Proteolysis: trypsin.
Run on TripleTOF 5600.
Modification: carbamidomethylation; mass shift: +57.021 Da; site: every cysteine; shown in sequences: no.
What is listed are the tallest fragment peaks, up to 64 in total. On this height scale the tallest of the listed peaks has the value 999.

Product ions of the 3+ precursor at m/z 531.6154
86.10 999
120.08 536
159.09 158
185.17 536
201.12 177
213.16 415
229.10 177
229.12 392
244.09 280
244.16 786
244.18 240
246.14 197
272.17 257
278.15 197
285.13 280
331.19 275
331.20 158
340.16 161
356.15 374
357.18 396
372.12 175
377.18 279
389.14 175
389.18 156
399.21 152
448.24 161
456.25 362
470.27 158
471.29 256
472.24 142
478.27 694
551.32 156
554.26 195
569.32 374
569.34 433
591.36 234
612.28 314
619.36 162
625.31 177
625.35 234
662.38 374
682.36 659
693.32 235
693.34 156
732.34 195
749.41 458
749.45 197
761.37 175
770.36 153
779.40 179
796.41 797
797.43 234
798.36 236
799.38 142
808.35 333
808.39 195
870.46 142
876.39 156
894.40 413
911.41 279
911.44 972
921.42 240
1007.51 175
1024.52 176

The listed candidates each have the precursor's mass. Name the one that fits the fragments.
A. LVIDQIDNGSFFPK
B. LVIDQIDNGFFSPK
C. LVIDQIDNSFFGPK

Answer: B
Matched ions (b and y): 8 for A, 10 for B and 8 for C.

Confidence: 99%
Explained peaks: immonium L/I = 86.10, immonium F = 120.08, a2+ = 185.17, b2+ = 213.16, y2+ = 244.16, y3+ = 331.19, y4+ = 478.27, b5-H2O+ = 551.32, b5+ = 569.32, y6+ = 682.36, y7+ = 796.41, b7+ = 797.43, y8-NH3+ = 894.40, y8+ = 911.41, y9+ = 1024.52